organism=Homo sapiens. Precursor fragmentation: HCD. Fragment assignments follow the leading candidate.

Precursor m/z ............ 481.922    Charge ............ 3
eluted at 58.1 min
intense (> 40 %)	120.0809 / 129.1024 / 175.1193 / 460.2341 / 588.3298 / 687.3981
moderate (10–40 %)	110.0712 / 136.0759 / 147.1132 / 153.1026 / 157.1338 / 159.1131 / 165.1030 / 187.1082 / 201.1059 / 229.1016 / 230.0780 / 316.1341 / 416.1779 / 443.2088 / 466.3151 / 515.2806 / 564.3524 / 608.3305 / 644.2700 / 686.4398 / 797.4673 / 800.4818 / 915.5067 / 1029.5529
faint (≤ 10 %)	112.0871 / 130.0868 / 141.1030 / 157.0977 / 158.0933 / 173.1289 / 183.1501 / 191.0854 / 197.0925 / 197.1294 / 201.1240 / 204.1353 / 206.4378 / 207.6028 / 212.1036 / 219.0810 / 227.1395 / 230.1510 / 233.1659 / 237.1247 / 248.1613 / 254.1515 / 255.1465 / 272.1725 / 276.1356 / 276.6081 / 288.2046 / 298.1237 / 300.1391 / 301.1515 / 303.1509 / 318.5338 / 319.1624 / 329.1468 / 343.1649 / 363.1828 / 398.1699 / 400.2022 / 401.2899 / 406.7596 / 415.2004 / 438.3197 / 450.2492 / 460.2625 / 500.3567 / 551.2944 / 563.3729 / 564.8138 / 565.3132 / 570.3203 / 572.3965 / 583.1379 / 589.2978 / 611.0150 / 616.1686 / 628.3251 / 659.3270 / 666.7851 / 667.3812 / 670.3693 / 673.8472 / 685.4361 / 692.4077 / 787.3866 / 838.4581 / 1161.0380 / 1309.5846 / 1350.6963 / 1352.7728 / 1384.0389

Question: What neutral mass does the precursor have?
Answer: 1442.744 Da. Working: subtract the proton mass 1.00728 from the m/z, then multiply by 3.

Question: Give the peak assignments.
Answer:
175.1193  y1
363.1828  y3
460.2341  y4
588.3298  y5
687.3981  y6
800.4818  y7
915.5067  y8
1029.5529  y9
515.2806  y9++
564.8138  y10++
608.3305  y11++
673.8472  y12++
229.1016  b2
316.1341  b3
415.2004  b4
644.2700  b6
158.0933  y1-NH3
443.2088  y4-NH3
670.3693  y6-NH3
298.1237  b3-H2O
201.1059  a2
301.1515  internal-SVN
329.1468  internal-VND
416.1779  internal-SVND
112.0871  immonium R-NH3
565.3132  y10++ 13C

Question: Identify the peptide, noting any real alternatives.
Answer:
- PMSVNDIVKPGMR, probability 99%

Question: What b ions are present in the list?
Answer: b2, b3, b4 and b6.

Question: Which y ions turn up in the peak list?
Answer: y1, y3, y4, y5, y6, y7, y8, y9, y10, y11 and y12.

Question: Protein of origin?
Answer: DnaJ homolog subfamily B member 4 (DNAJB4, Q9UDY4), residues 278 to 290.

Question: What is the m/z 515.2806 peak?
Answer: m/z: 515.2806 | Ion: y9++ | Description: the last 9 residues (NDIVKPGMR), charge 2+